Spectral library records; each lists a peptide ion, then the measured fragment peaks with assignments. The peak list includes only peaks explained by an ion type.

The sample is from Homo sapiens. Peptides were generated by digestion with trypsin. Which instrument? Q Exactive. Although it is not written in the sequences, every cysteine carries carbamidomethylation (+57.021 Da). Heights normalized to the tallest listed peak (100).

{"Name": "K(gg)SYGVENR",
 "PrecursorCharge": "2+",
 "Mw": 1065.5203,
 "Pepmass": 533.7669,
 "peak_list": [[824.38,100.00,"y7+"],[737.36,92.38,"y6+"],[574.29,75.08,"y5+"],[136.08,43.94,"imm. Y"],[289.16,35.40,"y2+"],[330.18,30.37,"b2+"],[475.23,24.31,"b3-H2O+"]]}
Probability: 0.98

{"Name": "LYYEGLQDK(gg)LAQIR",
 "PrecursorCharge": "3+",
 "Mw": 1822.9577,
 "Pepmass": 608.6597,
 "peak_list": [[136.08,100.00,"imm. Y"],[249.16,53.12,"a2+"],[487.30,29.98,"y4+"],[350.13,23.85,"internal YEG"],[600.38,21.23,"y5+"],[1085.60,20.41,"y8+"],[175.12,20.08,"y1+"],[957.54,18.00,"y7+"],[774.91,15.10,"y12++ isotope"],[416.26,14.83,"y3+"],[842.53,14.13,"y6+"],[293.11,12.54,"internal YE"],[1255.70,11.73,"y10+"],[277.15,10.40,"b2+"],[534.79,10.01,"y8-NH3++"],[628.36,9.98,"y10++"],[774.40,9.40,"y12++"],[599.31,8.33,"internal LQDK(gg)"]]}
Probability: 0.99